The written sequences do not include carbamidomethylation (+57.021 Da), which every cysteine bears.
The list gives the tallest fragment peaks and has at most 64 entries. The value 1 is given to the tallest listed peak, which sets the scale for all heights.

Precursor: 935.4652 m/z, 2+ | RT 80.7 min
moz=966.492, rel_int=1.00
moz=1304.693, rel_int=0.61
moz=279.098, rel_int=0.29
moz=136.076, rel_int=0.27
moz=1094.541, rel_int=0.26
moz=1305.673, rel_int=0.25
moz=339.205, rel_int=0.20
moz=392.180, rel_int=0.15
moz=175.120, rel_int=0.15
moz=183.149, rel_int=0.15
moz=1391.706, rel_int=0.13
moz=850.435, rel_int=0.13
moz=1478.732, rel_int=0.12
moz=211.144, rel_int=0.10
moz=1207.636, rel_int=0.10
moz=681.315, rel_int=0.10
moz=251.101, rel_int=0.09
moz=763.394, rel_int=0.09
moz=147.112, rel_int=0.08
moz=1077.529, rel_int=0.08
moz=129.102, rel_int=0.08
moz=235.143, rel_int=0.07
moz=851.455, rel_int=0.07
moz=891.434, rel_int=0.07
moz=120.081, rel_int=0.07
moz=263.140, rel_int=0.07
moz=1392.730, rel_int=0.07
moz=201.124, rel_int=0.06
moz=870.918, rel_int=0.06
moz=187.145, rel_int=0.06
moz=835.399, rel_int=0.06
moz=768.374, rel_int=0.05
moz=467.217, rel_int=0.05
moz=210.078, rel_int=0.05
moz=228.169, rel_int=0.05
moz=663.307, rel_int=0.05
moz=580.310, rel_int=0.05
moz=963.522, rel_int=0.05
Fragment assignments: 175.12 is y1 +R | 467.22 is y3 +YE | 580.31 is y4 +L | 768.37 is y6 +ST | 966.49 is y8 +PT | 1094.54 is y9 +Q | 1207.64 is y10 +I | 1304.69 is y11 +P | 1391.71 is y12 +S | 1478.73 is y13 +S | 279.10 is b2 +YD | 392.18 is b3 +L | 663.31 is b6 +SSP | 1077.53 is y9-NH3 | 251.10 is a2 | 183.15 is int PI-CO | 201.12 is int LS | 211.14 is int PI | 339.21 is int PIQ | 136.08 is Imm-Y
ID: YDLSSPIQPTSTLYER [confident]
Mods: none; Mass error: +0.1 ppm; Intensity explained: 73%; Source protein: Transmembrane protein 214 (Tmem214, A1L1L2); Protein's organism: Rattus norvegicus; Neutral mass: 1868.916 Da

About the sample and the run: The sample material stems from Rattus norvegicus. Experimental condition: material: neonatal cardiomyocyte and sympathetic neuron co-culture cells; treatment: co-culture with sympathetic stellate neurons. Protease: trypsin. Spectra from Q Exactive.